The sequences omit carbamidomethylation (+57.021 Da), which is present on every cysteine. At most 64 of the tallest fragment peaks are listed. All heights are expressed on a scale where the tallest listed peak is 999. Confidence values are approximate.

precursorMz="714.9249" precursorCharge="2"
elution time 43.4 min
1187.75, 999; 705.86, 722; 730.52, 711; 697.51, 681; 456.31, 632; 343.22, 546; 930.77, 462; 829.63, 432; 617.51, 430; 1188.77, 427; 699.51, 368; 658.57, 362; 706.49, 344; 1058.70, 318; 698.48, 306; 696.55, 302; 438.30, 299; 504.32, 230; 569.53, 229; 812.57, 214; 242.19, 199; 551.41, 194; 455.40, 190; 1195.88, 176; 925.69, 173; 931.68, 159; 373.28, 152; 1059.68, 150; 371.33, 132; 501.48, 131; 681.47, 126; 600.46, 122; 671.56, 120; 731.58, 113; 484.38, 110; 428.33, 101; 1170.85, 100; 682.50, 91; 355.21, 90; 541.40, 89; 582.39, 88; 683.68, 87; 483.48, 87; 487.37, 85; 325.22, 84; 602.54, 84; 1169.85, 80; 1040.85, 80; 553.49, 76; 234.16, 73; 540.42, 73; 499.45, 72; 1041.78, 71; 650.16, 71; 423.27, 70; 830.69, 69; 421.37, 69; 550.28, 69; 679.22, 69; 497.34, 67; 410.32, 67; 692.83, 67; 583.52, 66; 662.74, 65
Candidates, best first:
1) LKEQTVIINGVSK (confidence 99%)
Error: +0.3 ppm | Intensity explained: 60% | Bond coverage: 9 of 12 | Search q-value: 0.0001 | Protein: Aspartate aminotransferase (aspB, P53001) | Residues: 225-237 | Precursor neutral mass: 1427.835 Da | Order not fixed by the main ion series: N9-V11, S12-K13
Peak assignments: 1187.75 [y11], 705.86 [prec-H2O(2+)], 730.52 [y7], 343.22 [a3], 930.77 [y9], 829.63 [y8], 617.51 [y6], 1188.77 [y11 isotope], 699.51 [b6], 658.57 [y12(2+)], 1058.70 [y10], 504.32 [y5], 812.57 [b7], 242.19 [b2], 1195.88 [b11], 925.69 [b8], 931.68 [y9 isotope], 373.28 [y4-NH3], 1059.68 [y10 isotope], 371.33 [b3], 681.47 [b6-H2O], 600.46 [b5], 731.58 [y7 isotope], 582.39 [b5-H2O], 487.37 [y5-NH3], 234.16 [y2], 499.45 [b4], 830.69 [y8 isotope]

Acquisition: The analysed material came from Bacillus subtilis subsp. subtilis str. 168. Sample conditions: strain: 168 trp+; material: cells; extract: trypsin digest; method: LTQ Orbitrap Elite, CID. The protein sample was treated with trypsin for digestion. Method used for fragmentation: CID. Fragment masses are of low resolution, good to about 0.5 m/z.